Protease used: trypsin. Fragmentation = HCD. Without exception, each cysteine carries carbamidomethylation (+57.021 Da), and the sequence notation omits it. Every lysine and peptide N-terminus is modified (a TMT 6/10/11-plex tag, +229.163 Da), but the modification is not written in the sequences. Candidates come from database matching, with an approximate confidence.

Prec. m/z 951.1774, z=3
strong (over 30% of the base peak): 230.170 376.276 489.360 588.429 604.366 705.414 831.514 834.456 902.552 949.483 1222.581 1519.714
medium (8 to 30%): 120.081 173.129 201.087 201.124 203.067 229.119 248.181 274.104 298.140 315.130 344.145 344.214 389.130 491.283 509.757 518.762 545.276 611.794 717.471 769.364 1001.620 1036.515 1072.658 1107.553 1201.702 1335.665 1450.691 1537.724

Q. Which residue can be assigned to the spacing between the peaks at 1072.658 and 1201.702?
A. The gap is 129.044, which matches glutamate (E), residue mass 129.043.

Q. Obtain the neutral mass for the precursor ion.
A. 2850.510 Da, found by subtracting 1.00728 from the m/z and multiplying the difference by 3.

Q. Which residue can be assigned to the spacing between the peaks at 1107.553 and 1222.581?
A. Difference 115.028, in line with aspartate (D) (residue mass 115.027).

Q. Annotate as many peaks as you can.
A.
- 376.28: y1 +K
- 489.36: y2 +L
- 588.43: y3 +V
- 717.47: y4 +E
- 831.51: y5 +N
- 902.55: y6 +A
- 1001.62: y7 +V
- 1072.66: y8 +A
- 1201.70: y9 +E
- 344.21: b1 +N
- 491.28: b2 +F
- 604.37: b3 +L
- 705.41: b4 +T
- 834.46: b5 +Q[Deamidated]
- 949.48: b6 +D
- 1036.52: b7 +S
- 1107.55: b8 +A
- 1222.58: b9 +D
- 1335.67: b10 +L
- 1450.69: b11 +D
- 1537.72: b12 +S
- 1519.71: b12-18
- 173.13: internal SI-28
- 201.09: internal EA
- 201.12: internal SI
- 203.07: internal DS
- 229.12: internal DL
- 274.10: internal DSA
- 315.13: internal ANE
- 344.15: internal DLD
- 389.13: internal DSAD
- 120.08: imm F
- 230.17: intact tag

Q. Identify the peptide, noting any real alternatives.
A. NFLTQ[Deamidated]DSADLDSIEAVANEVLK (confident, 99%)

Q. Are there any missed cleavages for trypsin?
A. No, none.

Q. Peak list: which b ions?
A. b1, b2, b3, b4, b5, b6, b7, b8, b9, b10, b11 and b12.

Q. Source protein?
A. Laminin subunit beta-1 (LAMB1, P07942), residues 1509 to 1530.